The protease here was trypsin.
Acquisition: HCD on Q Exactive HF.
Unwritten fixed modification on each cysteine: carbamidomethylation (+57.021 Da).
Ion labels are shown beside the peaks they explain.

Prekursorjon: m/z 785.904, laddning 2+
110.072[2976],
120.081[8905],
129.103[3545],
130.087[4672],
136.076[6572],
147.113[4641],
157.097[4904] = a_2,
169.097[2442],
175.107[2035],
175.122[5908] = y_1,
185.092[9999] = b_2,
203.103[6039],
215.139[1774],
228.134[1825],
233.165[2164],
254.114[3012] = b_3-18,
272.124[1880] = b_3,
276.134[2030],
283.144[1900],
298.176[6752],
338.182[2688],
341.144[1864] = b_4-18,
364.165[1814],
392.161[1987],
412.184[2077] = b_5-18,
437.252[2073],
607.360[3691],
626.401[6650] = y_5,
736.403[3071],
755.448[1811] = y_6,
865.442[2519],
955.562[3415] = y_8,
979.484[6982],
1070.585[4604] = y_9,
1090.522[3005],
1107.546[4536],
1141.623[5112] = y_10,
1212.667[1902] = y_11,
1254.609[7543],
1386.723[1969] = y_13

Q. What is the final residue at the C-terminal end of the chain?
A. R = arginine.

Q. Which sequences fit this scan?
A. SPSSAADSLEPLLQR (0.90)
Probable co-eluting peptide: TTIFQNEEGLVYR [z=2] - b_2 203.103, y_2 338.182, y_3 437.252, y_5 607.360, y_6 736.403, y_7 865.442, y_8 979.484, y_9 1107.546, y_10 1254.609